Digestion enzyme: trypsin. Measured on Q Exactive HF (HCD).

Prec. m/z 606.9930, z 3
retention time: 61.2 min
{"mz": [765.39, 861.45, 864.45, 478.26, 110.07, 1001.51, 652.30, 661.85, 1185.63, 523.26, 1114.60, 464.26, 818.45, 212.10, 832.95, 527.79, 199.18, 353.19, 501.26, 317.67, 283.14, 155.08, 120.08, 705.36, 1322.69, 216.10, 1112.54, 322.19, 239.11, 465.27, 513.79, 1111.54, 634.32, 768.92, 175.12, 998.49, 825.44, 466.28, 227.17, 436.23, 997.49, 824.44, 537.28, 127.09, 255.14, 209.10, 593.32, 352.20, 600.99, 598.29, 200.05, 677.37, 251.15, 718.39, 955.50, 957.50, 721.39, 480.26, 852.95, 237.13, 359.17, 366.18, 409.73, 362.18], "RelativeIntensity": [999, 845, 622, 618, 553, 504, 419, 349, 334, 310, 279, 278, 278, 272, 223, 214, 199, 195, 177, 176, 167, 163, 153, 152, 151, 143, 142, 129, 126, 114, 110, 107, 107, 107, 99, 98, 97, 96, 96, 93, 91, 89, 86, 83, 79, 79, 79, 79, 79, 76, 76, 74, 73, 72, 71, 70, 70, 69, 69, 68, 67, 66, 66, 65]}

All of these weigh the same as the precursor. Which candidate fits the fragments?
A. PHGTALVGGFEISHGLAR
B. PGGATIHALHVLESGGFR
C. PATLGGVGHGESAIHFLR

B, sequence PGGATIHALHVLESGGFR. Match counts for b and y ions: 2 for A, 28 for B and 4 for C.

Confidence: 0.99
Peak annotations:
175.12	y1
322.19	y2
436.23	y4
523.26	y5
652.30	y6
765.39	y7
864.45	y8
1001.51	y9
501.26	y9^2
1114.60	y10
1185.63	y11
593.32	y11^2
1322.69	y12
661.85	y12^2
718.39	y13^2
768.92	y14^2
832.95	y16^2
861.45	y17^2
155.08	b2
212.10	b3
283.14	b4
317.67	b7^2
705.36	b8
353.19	b8^2
818.45	b9
409.73	b9^2
478.26	b10^2
527.79	b11^2
362.18	y3-NH3
824.44	y16-NH3^2
852.95	y17-NH3^2
366.18	b5-H2O
127.09	a2
255.14	a4
677.37	a8
600.99	precursor-H2O^3
209.10	int HA
237.13	int HV
251.15	int IH
352.20	int TIH
110.07	Imm-H
120.08	Imm-F